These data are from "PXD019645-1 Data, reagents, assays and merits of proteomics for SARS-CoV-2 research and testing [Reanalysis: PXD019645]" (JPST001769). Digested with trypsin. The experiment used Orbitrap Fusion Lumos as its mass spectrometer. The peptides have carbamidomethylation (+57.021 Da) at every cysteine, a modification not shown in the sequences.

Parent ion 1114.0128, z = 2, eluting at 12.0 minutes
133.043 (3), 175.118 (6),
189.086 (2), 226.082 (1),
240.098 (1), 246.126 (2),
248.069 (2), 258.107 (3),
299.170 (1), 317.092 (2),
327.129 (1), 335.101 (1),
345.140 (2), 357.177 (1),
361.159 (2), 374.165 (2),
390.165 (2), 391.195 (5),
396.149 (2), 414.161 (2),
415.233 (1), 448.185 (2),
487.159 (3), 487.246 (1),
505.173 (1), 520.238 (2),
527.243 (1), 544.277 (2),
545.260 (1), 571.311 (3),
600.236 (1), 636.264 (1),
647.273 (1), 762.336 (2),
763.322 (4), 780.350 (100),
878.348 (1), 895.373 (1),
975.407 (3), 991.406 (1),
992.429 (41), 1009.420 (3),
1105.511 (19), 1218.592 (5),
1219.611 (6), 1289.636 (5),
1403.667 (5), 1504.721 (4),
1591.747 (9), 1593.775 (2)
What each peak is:
* 780.350 = y6
* 992.429 = y8
* 1105.511 = y9
* 1591.747 = y14
* 175.118 = y1
* 1403.667 = y12
* 391.195 = y3
* 1218.592 = y10
* 1289.636 = y11
* 763.322 = y6-NH3
* 1504.721 = y13
* 1009.420 = b10
* 258.107 = b3-H2O
* 975.407 = y8-NH3
* 133.043 = immonium C(cam)
* 189.086 = b2
* 374.165 = y3-NH3
* 390.165 = int(PYE)
* 317.092 = int(SSC-H2O)
* 762.336 = y6-H2O
* 345.140 = b4-H2O
* 448.185 = int(SSCI)
* 248.069 = int(SC)
* 520.238 = y4
* 505.173 = b5-H2O
* 878.348 = y7-NH3
* 895.373 = y7
* 636.264 = b6
* 335.101 = int(SSC)
* 299.170 = int(NAL)
* 991.406 = b10-H2O
Proposed peptide: STSSCISTNALLPDPYESER
Probability correct: 0.99
Formula: C92H147N25O37S
Monoisotopic mass: 2226.0110 Da
Error: +0.0 ppm
Matched intensity: 87%
Bond coverage: 13 of 19
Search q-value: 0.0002
Neutral mass: 2226.011 Da
Stretches of unproven order: S1-T2, S3-I6, P15-Y16, S18-E19